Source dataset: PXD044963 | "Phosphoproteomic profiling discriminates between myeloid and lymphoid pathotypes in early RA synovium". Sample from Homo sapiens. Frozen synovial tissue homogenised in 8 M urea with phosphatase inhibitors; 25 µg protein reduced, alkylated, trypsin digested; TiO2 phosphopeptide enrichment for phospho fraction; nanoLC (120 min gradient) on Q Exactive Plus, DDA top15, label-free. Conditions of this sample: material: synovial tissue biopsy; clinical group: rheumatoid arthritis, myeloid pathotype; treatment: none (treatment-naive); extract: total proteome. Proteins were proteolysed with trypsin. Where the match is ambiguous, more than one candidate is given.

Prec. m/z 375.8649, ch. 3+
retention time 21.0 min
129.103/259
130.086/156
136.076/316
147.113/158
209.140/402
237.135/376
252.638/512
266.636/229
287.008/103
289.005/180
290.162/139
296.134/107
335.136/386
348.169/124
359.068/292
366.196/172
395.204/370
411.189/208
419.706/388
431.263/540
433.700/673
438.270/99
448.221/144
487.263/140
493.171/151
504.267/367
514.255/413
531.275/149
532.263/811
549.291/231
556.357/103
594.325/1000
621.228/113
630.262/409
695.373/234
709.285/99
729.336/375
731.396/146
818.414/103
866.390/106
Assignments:
147.113 → y1
431.263 → y4
594.325 → y5
366.196 → y6^2+
818.414 → y7
237.135 → b2
395.204 → b4
532.263 → b5
266.636 → b5^2+
348.169 → b6^2+
866.390 → b8
433.700 → b8^2+
129.103 → y1-18
130.086 → y1-17
290.162 → b3-18
514.255 → b5-18
209.140 → a2
504.267 → a5
296.134 → internal ASH
335.136 → internal YGN
448.221 → internal YGNI
136.076 → immonium Y
Top candidate: HVASHYGNIK - 99%
Chemical formula: C50H76N16O14 | Calculated monoisotopic mass: 1124.5727 Da | Error: +0.2 ppm | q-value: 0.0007 | Precursor neutral mass: 1124.573 Da | Specificity: one end was not made by the enzyme